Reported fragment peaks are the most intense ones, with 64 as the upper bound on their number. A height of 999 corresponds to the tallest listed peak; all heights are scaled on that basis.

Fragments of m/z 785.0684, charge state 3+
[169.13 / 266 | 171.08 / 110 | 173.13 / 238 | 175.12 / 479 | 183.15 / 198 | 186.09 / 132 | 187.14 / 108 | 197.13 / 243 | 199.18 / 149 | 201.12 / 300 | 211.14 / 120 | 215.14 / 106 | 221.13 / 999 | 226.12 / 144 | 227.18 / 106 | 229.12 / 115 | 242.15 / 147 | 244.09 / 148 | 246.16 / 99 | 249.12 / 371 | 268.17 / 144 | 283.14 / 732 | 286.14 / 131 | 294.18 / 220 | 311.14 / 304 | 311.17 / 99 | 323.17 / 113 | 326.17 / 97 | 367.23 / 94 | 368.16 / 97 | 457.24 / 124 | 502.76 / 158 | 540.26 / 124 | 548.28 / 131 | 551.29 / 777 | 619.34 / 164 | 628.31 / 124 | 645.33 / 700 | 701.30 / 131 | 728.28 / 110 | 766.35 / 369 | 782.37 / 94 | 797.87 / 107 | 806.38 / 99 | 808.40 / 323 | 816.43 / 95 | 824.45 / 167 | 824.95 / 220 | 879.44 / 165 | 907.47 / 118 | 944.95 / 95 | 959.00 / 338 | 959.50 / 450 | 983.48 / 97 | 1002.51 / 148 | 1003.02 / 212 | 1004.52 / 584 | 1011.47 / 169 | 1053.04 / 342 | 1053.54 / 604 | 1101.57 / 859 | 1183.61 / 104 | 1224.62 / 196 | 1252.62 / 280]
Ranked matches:
  TFTSPGDGIIIQPPVYPPFER, carrying a sodium ion in place of a proton (+21.982 Da) at an undetermined site (confidence 0.90)
Protein's organism: Coprothermobacter proteolyticus
Peak labels: 169.13 = int(PV-CO); 175.12 = y1; 197.13 = int(PV); 199.18 = int(II-CO); 221.13 = a2; 226.12 = y3(2+); 227.18 = int(II); 242.15 = int(IQ); 249.12 = b2; 286.14 = int(TSP); 294.18 = int(PPV); 323.17 = y5(2+); 457.24 = int(PPVY); 502.76 = y8(2+); 548.28 = y4; 551.29 = y9(2+); 628.31 = y5-NH3; 645.33 = y5; 728.28 = b7; 808.40 = y6; 907.47 = y7; 959.00 = y17(2+); 959.50 = y17(2+) M+1; 983.48 = a10; 1002.51 = y18(2+); 1003.02 = y18(2+) M+1; 1004.52 = y8; 1011.47 = b10; 1053.04 = y19(2+); 1053.54 = y19(2+) M+1; 1101.57 = y9; 1224.62 = a12; 1252.62 = b12

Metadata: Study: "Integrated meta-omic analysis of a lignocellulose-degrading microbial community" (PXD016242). Sample details: organism: SEM1b microbial consortium (Ruminiclostridium thermocellum, Coprothermobacter proteolyticus, Methanothermobacter thermautotrophicus and others); material: cells from culture; medium: spruce cellulose medium; time: 13 h. The digesting enzyme was trypsin. Acquisition: HCD on Q Exactive.